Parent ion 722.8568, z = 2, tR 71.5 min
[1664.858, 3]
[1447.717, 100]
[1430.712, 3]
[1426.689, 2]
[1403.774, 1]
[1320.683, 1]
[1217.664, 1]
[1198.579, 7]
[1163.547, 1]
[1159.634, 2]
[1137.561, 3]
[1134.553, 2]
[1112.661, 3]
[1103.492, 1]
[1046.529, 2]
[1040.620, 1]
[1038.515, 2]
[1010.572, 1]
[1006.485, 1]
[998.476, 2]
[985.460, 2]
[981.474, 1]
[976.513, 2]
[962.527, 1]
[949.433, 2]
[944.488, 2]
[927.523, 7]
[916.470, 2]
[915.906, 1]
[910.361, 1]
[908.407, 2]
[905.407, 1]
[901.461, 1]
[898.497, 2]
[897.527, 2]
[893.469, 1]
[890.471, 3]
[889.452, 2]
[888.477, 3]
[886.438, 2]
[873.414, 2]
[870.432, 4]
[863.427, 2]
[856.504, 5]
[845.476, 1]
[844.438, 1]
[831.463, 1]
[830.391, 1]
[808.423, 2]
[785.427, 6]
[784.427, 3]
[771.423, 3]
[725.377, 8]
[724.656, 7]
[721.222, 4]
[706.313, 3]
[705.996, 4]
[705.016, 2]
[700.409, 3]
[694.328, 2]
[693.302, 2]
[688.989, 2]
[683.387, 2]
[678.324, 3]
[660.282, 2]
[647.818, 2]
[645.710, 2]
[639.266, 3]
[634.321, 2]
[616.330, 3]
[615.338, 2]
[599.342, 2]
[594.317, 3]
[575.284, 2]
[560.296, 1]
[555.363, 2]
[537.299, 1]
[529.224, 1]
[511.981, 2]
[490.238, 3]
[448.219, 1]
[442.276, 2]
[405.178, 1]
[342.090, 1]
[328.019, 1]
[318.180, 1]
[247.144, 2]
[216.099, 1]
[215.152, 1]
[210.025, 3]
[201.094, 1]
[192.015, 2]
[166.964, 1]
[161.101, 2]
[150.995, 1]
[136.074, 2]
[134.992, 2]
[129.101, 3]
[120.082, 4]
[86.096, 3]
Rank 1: FVAEQFEGKAFTA [fairly high]
PTMs: none | Chemical formula: C68H97N15O20 | Mass error: -3.0 ppm | Intensity explained: 10% | Backbone bonds with an ion: 7 of 12 | Observed mass: 1443.699 Da
Peak annotations: 537.299 y5; 594.317 y6; 870.432 y8; 998.476 y9; 1198.579 y11; 247.144 b2; 318.180 b3; 575.284 b5; 908.407 b8; 678.324 b12++; 981.474 y9-NH3; 120.082 Imm-F

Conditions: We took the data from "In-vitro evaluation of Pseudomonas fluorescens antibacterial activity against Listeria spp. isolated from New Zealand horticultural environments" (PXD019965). Sample from Pseudomonas fluorescens. Recorded for this sample: material: cells; medium: BHI broth; time: 24 h growth; extract: whole-cell lysate, tryptic digest. The protein sample was treated with trypsin for digestion. Spectra were acquired on TripleTOF 6600.